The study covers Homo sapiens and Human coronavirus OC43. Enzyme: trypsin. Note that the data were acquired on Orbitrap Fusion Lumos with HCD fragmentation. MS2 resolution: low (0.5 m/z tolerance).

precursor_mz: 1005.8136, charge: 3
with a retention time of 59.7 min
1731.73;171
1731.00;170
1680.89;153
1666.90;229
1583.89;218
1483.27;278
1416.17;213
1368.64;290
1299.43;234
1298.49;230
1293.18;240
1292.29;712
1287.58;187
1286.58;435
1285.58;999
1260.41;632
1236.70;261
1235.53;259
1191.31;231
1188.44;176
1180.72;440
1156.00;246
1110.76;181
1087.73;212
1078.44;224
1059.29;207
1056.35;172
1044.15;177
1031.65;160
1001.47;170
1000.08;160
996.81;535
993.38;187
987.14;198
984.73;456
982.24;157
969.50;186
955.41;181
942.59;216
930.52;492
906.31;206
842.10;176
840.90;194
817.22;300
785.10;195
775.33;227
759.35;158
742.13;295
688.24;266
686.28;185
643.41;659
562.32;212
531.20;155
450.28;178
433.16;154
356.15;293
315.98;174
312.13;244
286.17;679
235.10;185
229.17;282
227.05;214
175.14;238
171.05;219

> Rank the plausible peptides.
GLDFPAIQHVINYDM(+15.99)PEEIENYVHR [confident]

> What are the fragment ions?
y1+	175.14
y2+	312.13
y5+	688.24
y6+	817.22
y7+	930.52
y8+	1059.29
y9+	1188.44
y10+	1285.58
y10++	643.41
y15++	969.50
y17++	1087.73
y21++	1292.29
y24+++	987.14
b2+	171.05
b3+	286.17
b4+	433.16
b10+	1078.44
b14+	1583.89
a7+	686.28
p-H2O+++	1000.08
y10+ iso1	1286.58

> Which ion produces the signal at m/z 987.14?
The ion y24+++ gives the peak at m/z 987.14; it corresponds to the last 24 residues (LDFPAIQHVINYDMPEEIENYVHR), charge 3+.

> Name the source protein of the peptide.
Probable ATP-dependent RNA helicase DDX41 (DDX41, Q9UJV9, Homo sapiens), residues 495 to 519.

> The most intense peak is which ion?
The peak at m/z 1285.58 is assigned to y10+, which represents the last 10 residues (PEEIENYVHR), charge 1+.